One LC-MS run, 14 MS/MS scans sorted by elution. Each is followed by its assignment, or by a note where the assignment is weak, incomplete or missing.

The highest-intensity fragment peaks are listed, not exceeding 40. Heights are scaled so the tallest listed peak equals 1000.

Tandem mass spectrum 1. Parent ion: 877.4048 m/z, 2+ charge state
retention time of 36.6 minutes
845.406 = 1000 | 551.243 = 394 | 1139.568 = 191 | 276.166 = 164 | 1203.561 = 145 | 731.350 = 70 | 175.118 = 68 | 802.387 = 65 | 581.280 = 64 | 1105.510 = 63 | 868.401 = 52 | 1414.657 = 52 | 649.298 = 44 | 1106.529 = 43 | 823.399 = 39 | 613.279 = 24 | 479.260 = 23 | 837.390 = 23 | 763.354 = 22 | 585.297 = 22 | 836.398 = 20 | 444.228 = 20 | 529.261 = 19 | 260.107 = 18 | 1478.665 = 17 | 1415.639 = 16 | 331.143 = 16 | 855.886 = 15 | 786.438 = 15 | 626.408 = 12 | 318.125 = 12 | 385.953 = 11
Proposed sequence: VEGKDPLTGGEPM[+15.9949]ETR + a sodium ion in place of a proton (+21.982 Da) (site open) (0.35); alternatively other (0.65)
Annotation:
845.406 = 1000 b8-NH3 | 551.243 = 394 b5 | 1139.568 = 191 y11-CH4SO | 276.166 = 164 y2 | 1203.561 = 145 y11 | 731.350 = 70 n/a | 175.118 = 68 y1 | 802.387 = 65 n/a | 581.280 = 64 n/a | 1105.510 = 63 b11 | 868.401 = 52 parent-H2O^2+ | 1414.657 = 52 n/a | 649.298 = 44 y5 | 1106.529 = 43 n/a | 823.399 = 39 n/a | 613.279 = 24 n/a | 479.260 = 23 n/a | 837.390 = 23 n/a | 763.354 = 22 n/a | 585.297 = 22 y5-CH4SO | 836.398 = 20 n/a | 444.228 = 20 n/a | 529.261 = 19 n/a | 260.107 = 18 n/a | 1478.665 = 17 n/a | 1415.639 = 16 n/a | 331.143 = 16 n/a | 855.886 = 15 n/a | 786.438 = 15 n/a | 626.408 = 12 n/a | 318.125 = 12 n/a | 385.953 = 11 n/a

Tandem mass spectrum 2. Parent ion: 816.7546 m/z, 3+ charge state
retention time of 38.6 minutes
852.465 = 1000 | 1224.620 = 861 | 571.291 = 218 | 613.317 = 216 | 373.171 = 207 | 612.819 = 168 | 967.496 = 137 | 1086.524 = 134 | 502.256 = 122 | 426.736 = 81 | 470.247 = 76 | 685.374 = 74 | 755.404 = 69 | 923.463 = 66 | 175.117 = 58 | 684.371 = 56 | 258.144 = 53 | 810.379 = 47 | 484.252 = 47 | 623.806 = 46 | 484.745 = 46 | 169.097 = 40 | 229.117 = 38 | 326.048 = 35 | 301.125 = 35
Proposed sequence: unassigned

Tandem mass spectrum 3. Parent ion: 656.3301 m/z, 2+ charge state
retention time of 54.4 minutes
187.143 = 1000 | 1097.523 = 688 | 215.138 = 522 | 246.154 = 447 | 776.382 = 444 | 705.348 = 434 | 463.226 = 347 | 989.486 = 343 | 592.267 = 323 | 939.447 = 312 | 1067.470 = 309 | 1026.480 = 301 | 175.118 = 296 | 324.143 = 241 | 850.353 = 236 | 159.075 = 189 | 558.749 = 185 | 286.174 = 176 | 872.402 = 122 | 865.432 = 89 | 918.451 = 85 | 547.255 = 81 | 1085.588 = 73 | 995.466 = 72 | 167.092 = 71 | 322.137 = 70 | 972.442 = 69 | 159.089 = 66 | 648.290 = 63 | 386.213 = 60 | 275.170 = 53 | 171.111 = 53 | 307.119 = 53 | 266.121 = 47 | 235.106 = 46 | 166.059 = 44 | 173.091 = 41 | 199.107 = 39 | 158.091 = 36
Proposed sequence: TLASYAIEGGSSR (0.99)
Precursor mass error: -0.8 ppm; Protein match: Uroporphyrinogen decarboxylase (hemE, A0ABM8QBV2)
Annotation:
187.143 = 1000 a2 | 1097.523 = 688 y11 | 215.138 = 522 b2 | 246.154 = 447 n/a | 776.382 = 444 y8 | 705.348 = 434 y7 | 463.226 = 347 y5 | 989.486 = 343 n/a | 592.267 = 323 y6 | 939.447 = 312 y9 | 1067.470 = 309 n/a | 1026.480 = 301 y10 | 175.118 = 296 y1 | 324.143 = 241 n/a | 850.353 = 236 n/a | 159.075 = 189 int. AS | 558.749 = 185 n/a | 286.174 = 176 b3 | 872.402 = 122 n/a | 865.432 = 89 n/a | 918.451 = 85 n/a | 547.255 = 81 n/a | 1085.588 = 73 n/a | 995.466 = 72 n/a | 167.092 = 71 n/a | 322.137 = 70 int. ASY | 972.442 = 69 n/a | 159.089 = 66 n/a | 648.290 = 63 n/a | 386.213 = 60 n/a | 275.170 = 53 n/a | 171.111 = 53 n/a | 307.119 = 53 n/a | 266.121 = 47 n/a | 235.106 = 46 int. YA | 166.059 = 44 n/a | 173.091 = 41 n/a | 199.107 = 39 n/a | 158.091 = 36 y1-NH3

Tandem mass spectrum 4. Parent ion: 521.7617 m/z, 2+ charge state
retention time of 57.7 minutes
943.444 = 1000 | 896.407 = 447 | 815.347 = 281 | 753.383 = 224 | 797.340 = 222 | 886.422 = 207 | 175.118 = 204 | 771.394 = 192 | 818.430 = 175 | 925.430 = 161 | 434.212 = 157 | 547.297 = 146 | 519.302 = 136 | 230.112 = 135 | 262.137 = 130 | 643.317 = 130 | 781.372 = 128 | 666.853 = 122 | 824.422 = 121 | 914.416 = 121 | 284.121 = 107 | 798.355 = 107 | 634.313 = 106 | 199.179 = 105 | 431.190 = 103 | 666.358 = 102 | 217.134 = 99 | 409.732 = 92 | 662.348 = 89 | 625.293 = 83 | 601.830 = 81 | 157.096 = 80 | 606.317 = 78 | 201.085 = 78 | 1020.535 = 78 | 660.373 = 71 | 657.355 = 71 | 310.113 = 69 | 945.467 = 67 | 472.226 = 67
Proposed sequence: VGDQVLFDK + a sodium ion in place of a proton (+21.982 Da) (site open) (0.90)
Annotation:
943.444 = 1000 y8 | 896.407 = 447 b8 | 815.347 = 281 n/a | 753.383 = 224 n/a | 797.340 = 222 n/a | 886.422 = 207 y7 | 175.118 = 204 n/a | 771.394 = 192 n/a | 818.430 = 175 n/a | 925.430 = 161 y8-H2O | 434.212 = 157 n/a | 547.297 = 146 n/a | 519.302 = 136 n/a | 230.112 = 135 n/a | 262.137 = 130 y2 | 643.317 = 130 n/a | 781.372 = 128 n/a | 666.853 = 122 n/a | 824.422 = 121 n/a | 914.416 = 121 n/a | 284.121 = 107 n/a | 798.355 = 107 n/a | 634.313 = 106 b6 | 199.179 = 105 n/a | 431.190 = 103 n/a | 666.358 = 102 n/a | 217.134 = 99 n/a | 409.732 = 92 n/a | 662.348 = 89 n/a | 625.293 = 83 n/a | 601.830 = 81 n/a | 157.096 = 80 b2 | 606.317 = 78 a6 | 201.085 = 78 n/a | 1020.535 = 78 n/a | 660.373 = 71 n/a | 657.355 = 71 n/a | 310.113 = 69 n/a | 945.467 = 67 n/a | 472.226 = 67 y8^2+

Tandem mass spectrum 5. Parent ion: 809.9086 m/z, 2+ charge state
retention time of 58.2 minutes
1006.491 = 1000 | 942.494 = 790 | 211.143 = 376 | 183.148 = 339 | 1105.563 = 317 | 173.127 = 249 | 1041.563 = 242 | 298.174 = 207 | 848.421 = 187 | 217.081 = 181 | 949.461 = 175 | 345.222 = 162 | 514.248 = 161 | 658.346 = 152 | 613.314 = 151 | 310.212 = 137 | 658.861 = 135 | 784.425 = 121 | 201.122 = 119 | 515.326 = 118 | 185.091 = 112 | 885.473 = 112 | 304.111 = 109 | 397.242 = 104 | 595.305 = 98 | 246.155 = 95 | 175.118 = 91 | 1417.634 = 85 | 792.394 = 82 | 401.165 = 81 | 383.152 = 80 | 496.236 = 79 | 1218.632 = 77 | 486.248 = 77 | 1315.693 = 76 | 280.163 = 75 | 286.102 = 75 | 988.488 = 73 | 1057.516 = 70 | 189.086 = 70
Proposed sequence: no confident match

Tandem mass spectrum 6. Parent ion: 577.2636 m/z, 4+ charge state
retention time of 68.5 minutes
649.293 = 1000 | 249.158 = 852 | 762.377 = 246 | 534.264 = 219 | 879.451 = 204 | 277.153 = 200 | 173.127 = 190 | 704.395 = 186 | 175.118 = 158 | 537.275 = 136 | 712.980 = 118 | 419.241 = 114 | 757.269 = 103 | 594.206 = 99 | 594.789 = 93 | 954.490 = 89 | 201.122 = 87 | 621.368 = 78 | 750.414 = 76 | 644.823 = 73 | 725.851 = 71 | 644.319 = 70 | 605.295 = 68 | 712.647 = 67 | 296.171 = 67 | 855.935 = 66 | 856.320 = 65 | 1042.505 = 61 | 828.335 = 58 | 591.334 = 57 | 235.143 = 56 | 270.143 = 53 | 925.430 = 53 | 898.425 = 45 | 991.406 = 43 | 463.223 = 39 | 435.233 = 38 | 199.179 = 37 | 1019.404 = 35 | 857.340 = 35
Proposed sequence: GINDGDYVYVDGNPVDRPYR with a sodium ion in place of a proton (+21.982 Da); the site is not settled (0.90)
Annotation:
649.293 = 1000 n/a | 249.158 = 852 n/a | 762.377 = 246 n/a | 534.264 = 219 n/a | 879.451 = 204 n/a | 277.153 = 200 n/a | 173.127 = 190 n/a | 704.395 = 186 n/a | 175.118 = 158 y1 | 537.275 = 136 y9^2+ | 712.980 = 118 y18^3+ isotope | 419.241 = 114 n/a | 757.269 = 103 b7 | 594.206 = 99 b6 | 594.789 = 93 y10^2+ | 954.490 = 89 n/a | 201.122 = 87 n/a | 621.368 = 78 n/a | 750.414 = 76 n/a | 644.823 = 73 y11^2+ isotope | 725.851 = 71 y12^2+ | 644.319 = 70 y11^2+ | 605.295 = 68 n/a | 712.647 = 67 y18^3+ | 296.171 = 67 y4^2+ | 855.935 = 66 n/a | 856.320 = 65 n/a | 1042.505 = 61 n/a | 828.335 = 58 n/a | 591.334 = 57 y4 | 235.143 = 56 n/a | 270.143 = 53 n/a | 925.430 = 53 y15^2+ | 898.425 = 45 n/a | 991.406 = 43 a9 | 463.223 = 39 n/a | 435.233 = 38 y3 | 199.179 = 37 n/a | 1019.404 = 35 b9 | 857.340 = 35 n/a

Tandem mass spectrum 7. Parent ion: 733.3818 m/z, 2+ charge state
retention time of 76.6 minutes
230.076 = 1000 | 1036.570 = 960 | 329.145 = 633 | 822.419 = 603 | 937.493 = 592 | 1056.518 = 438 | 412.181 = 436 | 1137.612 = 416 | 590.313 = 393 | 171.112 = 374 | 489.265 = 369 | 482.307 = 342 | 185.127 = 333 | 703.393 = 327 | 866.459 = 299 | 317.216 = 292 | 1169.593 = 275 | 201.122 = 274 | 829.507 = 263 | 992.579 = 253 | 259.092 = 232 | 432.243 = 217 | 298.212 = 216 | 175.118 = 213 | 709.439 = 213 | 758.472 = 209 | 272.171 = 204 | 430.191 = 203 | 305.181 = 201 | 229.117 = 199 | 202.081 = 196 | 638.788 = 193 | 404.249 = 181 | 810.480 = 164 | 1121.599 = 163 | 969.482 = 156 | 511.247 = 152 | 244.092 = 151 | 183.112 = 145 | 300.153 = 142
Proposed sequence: NDVTVAYITGN[+0.9840]GLK (0.98)
Precursor mass error: +2.1 ppm; Protein match: Threonine synthase (thrC, A0ABN7L5L0)
Annotation:
230.076 = 1000 b2 | 1036.570 = 960 y10 | 329.145 = 633 b3 | 822.419 = 603 n/a | 937.493 = 592 y9 | 1056.518 = 438 n/a | 412.181 = 436 b4-H2O | 1137.612 = 416 y11 | 590.313 = 393 y6 | 171.112 = 374 int. VA | 489.265 = 369 y5 | 482.307 = 342 n/a | 185.127 = 333 n/a | 703.393 = 327 y7 | 866.459 = 299 y8 | 317.216 = 292 y3 | 1169.593 = 275 n/a | 201.122 = 274 int. VT | 829.507 = 263 n/a | 992.579 = 253 n/a | 259.092 = 232 n/a | 432.243 = 217 y4 | 298.212 = 216 n/a | 175.118 = 213 n/a | 709.439 = 213 n/a | 758.472 = 209 n/a | 272.171 = 204 n/a | 430.191 = 203 b4 | 305.181 = 201 n/a | 229.117 = 199 n/a | 202.081 = 196 a2 | 638.788 = 193 n/a | 404.249 = 181 n/a | 810.480 = 164 n/a | 1121.599 = 163 n/a | 969.482 = 156 n/a | 511.247 = 152 b5-H2O | 244.092 = 151 n/a | 183.112 = 145 int. VT-H2O | 300.153 = 142 n/a

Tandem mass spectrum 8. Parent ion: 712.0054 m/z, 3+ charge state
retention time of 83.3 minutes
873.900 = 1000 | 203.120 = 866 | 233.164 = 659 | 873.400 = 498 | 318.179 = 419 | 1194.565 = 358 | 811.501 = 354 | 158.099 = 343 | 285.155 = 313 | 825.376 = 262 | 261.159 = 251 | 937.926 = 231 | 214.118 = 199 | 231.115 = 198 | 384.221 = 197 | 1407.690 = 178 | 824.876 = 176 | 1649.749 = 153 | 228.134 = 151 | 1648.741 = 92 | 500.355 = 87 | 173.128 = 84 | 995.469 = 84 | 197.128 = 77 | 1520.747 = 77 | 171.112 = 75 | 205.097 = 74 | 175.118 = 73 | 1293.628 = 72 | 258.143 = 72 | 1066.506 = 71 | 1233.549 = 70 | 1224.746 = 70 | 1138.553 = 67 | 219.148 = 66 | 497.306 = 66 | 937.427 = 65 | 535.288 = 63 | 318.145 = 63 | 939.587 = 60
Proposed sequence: LFGAPPGYVGYEEGGQLTEK plus a sodium ion in place of a proton (+21.982 Da), site not determined (0.40); alternatively other (0.60)
Annotation:
873.900 = 1000 y16^2+ isotope | 203.120 = 866 n/a | 233.164 = 659 a2 | 873.400 = 498 y16^2+ | 318.179 = 419 b3 | 1194.565 = 358 n/a | 811.501 = 354 n/a | 158.099 = 343 n/a | 285.155 = 313 n/a | 825.376 = 262 y15^2+ isotope | 261.159 = 251 b2 | 937.926 = 231 n/a | 214.118 = 199 n/a | 231.115 = 198 n/a | 384.221 = 197 n/a | 1407.690 = 178 n/a | 824.876 = 176 y15^2+ | 1649.749 = 153 y15 isotope | 228.134 = 151 n/a | 1648.741 = 92 y15 | 500.355 = 87 n/a | 173.128 = 84 n/a | 995.469 = 84 n/a | 197.128 = 77 n/a | 1520.747 = 77 n/a | 171.112 = 75 n/a | 205.097 = 74 n/a | 175.118 = 73 n/a | 1293.628 = 72 n/a | 258.143 = 72 y2-H2O | 1066.506 = 71 n/a | 1233.549 = 70 n/a | 1224.746 = 70 n/a | 1138.553 = 67 n/a | 219.148 = 66 n/a | 497.306 = 66 n/a | 937.427 = 65 y18^2+ | 535.288 = 63 n/a | 318.145 = 63 int. PGY | 939.587 = 60 n/a

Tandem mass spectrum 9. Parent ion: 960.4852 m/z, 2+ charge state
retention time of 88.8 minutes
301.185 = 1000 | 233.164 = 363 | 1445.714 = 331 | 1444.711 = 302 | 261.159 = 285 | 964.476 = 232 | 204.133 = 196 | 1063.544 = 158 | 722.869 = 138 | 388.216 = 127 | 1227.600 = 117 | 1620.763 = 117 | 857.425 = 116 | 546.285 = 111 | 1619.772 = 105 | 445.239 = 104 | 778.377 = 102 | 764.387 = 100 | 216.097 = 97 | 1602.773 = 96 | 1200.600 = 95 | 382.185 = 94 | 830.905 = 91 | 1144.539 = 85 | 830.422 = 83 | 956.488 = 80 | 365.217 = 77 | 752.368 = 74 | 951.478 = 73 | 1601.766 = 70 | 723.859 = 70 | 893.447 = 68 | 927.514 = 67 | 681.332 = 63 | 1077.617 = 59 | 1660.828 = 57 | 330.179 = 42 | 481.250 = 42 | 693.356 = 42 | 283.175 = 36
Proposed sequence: no confident match

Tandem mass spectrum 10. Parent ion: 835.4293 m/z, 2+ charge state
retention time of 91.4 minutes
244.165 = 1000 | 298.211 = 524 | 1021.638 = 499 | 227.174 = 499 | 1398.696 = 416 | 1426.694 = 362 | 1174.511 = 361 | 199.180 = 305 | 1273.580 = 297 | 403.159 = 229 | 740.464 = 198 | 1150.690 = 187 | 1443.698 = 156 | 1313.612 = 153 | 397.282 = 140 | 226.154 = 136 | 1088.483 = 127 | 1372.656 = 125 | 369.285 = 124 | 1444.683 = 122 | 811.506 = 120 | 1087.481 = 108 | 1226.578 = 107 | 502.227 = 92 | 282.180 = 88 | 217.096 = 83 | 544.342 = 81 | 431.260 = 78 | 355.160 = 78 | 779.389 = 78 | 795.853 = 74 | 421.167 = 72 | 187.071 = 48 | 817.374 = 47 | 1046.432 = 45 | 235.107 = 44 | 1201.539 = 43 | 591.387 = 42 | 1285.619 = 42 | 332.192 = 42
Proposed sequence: LIAVVSGFC[+57.0215]QESLPK plus a sodium ion in place of a proton (+21.982 Da), site not determined (0.90)
Protein match: ATP citrate lyase, alpha subunit (aclA, D8PBJ2)
Annotation:
244.165 = 1000 y2 | 298.211 = 524 b3 | 1021.638 = 499 n/a | 227.174 = 499 b2 | 1398.696 = 416 a13 | 1426.694 = 362 b13 | 1174.511 = 361 y10 | 199.180 = 305 a2 | 1273.580 = 297 y11 | 403.159 = 229 n/a | 740.464 = 198 n/a | 1150.690 = 187 n/a | 1443.698 = 156 n/a | 1313.612 = 153 b12 | 397.282 = 140 b4 | 226.154 = 136 y2-H2O | 1088.483 = 127 y9 isotope | 1372.656 = 125 y12 | 369.285 = 124 a4 | 1444.683 = 122 n/a | 811.506 = 120 n/a | 1087.481 = 108 y9 | 1226.578 = 107 b11 | 502.227 = 92 n/a | 282.180 = 88 n/a | 217.096 = 83 n/a | 544.342 = 81 n/a | 431.260 = 78 n/a | 355.160 = 78 n/a | 779.389 = 78 n/a | 795.853 = 74 n/a | 421.167 = 72 n/a | 187.071 = 48 n/a | 817.374 = 47 n/a | 1046.432 = 45 n/a | 235.107 = 44 n/a | 1201.539 = 43 n/a | 591.387 = 42 n/a | 1285.619 = 42 a12 | 332.192 = 42 n/a

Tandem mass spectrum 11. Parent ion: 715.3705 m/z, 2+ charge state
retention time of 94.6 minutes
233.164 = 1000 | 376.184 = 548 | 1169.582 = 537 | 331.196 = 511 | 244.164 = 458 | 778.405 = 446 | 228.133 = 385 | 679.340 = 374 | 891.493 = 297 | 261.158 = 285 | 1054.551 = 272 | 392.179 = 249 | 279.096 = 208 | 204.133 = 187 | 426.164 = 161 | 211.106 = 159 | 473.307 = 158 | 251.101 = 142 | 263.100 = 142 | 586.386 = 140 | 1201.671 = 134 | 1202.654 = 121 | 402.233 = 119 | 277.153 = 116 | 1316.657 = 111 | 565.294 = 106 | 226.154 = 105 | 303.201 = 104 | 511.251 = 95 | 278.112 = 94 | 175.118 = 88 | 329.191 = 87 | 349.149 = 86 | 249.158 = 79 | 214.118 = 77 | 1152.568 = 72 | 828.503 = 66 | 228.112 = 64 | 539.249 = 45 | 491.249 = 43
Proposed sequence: unknown

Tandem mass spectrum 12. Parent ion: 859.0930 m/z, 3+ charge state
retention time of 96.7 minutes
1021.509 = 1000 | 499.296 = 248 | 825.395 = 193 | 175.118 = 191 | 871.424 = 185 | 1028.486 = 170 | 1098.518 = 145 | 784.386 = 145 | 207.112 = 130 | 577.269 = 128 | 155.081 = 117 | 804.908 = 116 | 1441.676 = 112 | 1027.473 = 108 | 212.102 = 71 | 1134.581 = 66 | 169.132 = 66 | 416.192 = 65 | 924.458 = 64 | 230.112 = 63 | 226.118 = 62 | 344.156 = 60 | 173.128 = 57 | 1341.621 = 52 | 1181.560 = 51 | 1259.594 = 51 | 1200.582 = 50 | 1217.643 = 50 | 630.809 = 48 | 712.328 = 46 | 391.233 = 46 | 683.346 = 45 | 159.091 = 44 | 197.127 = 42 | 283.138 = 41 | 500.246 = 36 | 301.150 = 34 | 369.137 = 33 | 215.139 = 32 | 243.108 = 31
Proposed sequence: not identified

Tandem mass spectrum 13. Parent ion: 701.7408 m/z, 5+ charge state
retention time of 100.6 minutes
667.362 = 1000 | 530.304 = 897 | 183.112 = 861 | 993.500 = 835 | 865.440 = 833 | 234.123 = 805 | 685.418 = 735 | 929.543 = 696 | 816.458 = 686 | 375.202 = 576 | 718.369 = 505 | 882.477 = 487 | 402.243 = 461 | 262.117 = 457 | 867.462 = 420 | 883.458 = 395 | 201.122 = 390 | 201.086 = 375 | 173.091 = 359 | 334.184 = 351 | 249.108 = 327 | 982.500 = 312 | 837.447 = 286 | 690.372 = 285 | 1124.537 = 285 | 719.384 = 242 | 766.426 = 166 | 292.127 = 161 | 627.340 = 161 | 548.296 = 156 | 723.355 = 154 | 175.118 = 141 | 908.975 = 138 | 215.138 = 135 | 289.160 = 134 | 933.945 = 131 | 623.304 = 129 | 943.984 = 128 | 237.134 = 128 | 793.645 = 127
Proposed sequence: none found

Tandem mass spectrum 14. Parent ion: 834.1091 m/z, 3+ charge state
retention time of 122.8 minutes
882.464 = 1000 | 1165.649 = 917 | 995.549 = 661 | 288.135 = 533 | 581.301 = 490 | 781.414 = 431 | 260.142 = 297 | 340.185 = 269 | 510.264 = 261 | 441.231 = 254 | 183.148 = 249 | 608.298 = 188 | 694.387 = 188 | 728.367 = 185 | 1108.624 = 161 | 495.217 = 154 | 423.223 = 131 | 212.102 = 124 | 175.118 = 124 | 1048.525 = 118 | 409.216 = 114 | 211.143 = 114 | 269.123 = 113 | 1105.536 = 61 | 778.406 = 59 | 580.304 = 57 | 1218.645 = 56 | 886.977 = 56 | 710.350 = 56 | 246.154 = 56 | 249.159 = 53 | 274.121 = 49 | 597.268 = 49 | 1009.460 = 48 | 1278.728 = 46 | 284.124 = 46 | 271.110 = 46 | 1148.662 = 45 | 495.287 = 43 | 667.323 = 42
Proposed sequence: IC[+71.0371]PIETPEGPNIGLITSLATYAR (0.75); alternatively other (0.25)
Annotation:
882.464 = 1000 y8 | 1165.649 = 917 y11 | 995.549 = 661 y9 | 288.135 = 533 b2 | 581.301 = 490 y5 | 781.414 = 431 y7 | 260.142 = 297 a2 | 340.185 = 269 int. PIE | 510.264 = 261 y4 | 441.231 = 254 int. PIET | 183.148 = 249 int. PI-CO | 608.298 = 188 int. PEGPNI | 694.387 = 188 y6 | 728.367 = 185 b6 | 1108.624 = 161 y10 | 495.217 = 154 int. PEGPN | 423.223 = 131 n/a | 212.102 = 124 int. PN | 175.118 = 124 y1 | 1048.525 = 118 n/a | 409.216 = 114 y3 | 211.143 = 114 int. PI | 269.123 = 113 int. GPN | 1105.536 = 61 n/a | 778.406 = 59 n/a | 580.304 = 57 n/a | 1218.645 = 56 n/a | 886.977 = 56 y17^2+ | 710.350 = 56 b6-H2O | 246.154 = 56 y2 | 249.159 = 53 n/a | 274.121 = 49 n/a | 597.268 = 49 n/a | 1009.460 = 48 n/a | 1278.728 = 46 y12 | 284.124 = 46 int. PEG | 271.110 = 46 n/a | 1148.662 = 45 n/a | 495.287 = 43 int. PNIGL | 667.323 = 42 int. PIETPE

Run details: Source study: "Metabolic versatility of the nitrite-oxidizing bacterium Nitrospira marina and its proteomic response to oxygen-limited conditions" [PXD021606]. Organism: Nitrospira marina Nb-295. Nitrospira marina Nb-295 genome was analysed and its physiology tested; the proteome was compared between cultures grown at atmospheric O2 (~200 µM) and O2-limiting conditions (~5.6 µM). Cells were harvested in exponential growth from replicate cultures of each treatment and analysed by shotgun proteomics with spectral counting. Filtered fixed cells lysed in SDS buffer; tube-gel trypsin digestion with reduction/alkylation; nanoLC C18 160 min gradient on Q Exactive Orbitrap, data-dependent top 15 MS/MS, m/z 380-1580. The sample was digested using trypsin. Instrument for these spectra: Q Exactive.